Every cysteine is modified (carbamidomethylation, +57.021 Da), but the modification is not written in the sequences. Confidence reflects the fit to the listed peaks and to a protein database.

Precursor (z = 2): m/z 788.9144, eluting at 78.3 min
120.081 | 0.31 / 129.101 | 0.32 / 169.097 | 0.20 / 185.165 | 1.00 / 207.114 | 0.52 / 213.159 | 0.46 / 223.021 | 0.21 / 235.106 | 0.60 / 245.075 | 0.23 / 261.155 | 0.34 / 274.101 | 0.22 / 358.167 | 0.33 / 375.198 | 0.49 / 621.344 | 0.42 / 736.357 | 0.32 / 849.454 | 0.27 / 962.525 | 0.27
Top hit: VLTGDELLDFVNNK (confidence 0.99)
Modifications: none
Molecular formula: C70H113N17O24
Theoretical neutral mass: 1575.8144 Da
Precursor error: -0.1 ppm
Matched intensity: 70%
Bonds covered: 6 of 13
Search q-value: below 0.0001
Protein match: site-specific DNA-methyltransferase (adenine-specific) (hsdM, A0A0H2ZNQ8)
Organism: Streptococcus pneumoniae
Observed mass: 1575.814 Da
Order not shown by the fragments: V1-L2, T3-E6, D9-V11, N13-K14
Fragment annotation: 185.165 -> a2 | 375.198 -> y3 | 213.159 -> b2 | 261.155 -> y2 | 358.167 -> y3-NH3 | 736.357 -> y6 | 129.101 -> y1-H2O | 120.081 -> immonium F | 849.454 -> y7 | 962.525 -> y8 | 245.075 -> int DE | 274.101 -> int TGD

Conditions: Species listed for the study: Streptococcus pneumoniae TIGR4 and Streptococcus pneumoniae D39. Cell lysates of Streptococcus pneumoniae strains TIGR4, a TIGR4 prp deletion mutant and D39 were fractionated by size-exclusion chromatography to identify an unknown protease. Protein bands from SDS-PAGE of the collected fractions were excised and identified by LC-MS/MS. Protease: trypsin. Instrument = Q Exactive HF.